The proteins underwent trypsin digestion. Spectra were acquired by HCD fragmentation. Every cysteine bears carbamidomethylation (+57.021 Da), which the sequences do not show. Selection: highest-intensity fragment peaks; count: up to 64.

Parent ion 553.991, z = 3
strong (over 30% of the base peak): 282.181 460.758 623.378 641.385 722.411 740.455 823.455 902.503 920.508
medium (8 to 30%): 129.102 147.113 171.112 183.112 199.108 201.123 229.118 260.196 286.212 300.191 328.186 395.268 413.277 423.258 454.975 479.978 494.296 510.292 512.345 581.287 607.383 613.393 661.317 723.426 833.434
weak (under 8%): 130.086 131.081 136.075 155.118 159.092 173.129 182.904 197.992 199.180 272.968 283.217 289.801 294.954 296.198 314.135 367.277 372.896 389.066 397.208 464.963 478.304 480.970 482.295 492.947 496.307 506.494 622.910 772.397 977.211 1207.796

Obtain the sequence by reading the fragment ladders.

Precursor m/z = 553.991, charge = 3+, neutral mass = 1658.951 Da.

In the y series, reading runs from the C-terminus and begins at water plus a proton (19.018):
y1 147.113: +128.095 = K
y2 260.196: +113.083 = L/I
y3 423.258: +163.062 = Y
y4 494.296: +71.038 = A
y5 607.383: +113.087 = L/I
y6 722.411: +115.028 = D
y7 823.455: +101.044 = T
y8 920.508: +97.053 = P
Between the last y ion and the whole peptide (MH+): 739.45 = a gap that this step does not resolve

b ladder, read from the N-terminal end, beginning with a proton (1.007):
b2 229.118: +228.111 = a gap (could be D + L/I, or E + V, or M + P, in either order)
b3 328.186: +99.068 = V
b(n) 641.385: +313.199 = a gap that this step does not resolve
b(n) 740.455: +99.070 = V

Combined: {228.111}V{313.199}VPTDLAYLK. These steps give only the mass of each gap. Any L could be I.

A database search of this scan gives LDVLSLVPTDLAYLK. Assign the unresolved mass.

Gap 228.111 -> LD (228.111)
Gap 313.199 -> LSL (313.200)
Total: 1658.949 Da calculated, 1658.951 Da from the precursor.

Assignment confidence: 0.99
What each peak is:
129.102,y1-18
130.086,y1-17
136.075,immonium Y
147.113,y1
171.112,int(PT-28)
199.108,int(PT)
201.123,a2
229.118,b2
260.196,y2
300.191,a3
314.135,int(PTD)
328.186,b3
413.277,int(VLSL)
423.258,y3
460.758,y8^2+
494.296,y4
510.292,y9^2+
607.383,y5
613.393,a6
623.378,b6-18
641.385,b6
661.317,int(PTDLAY)
722.411,y6
740.455,b7
823.455,y7
902.503,y8-18
920.508,y8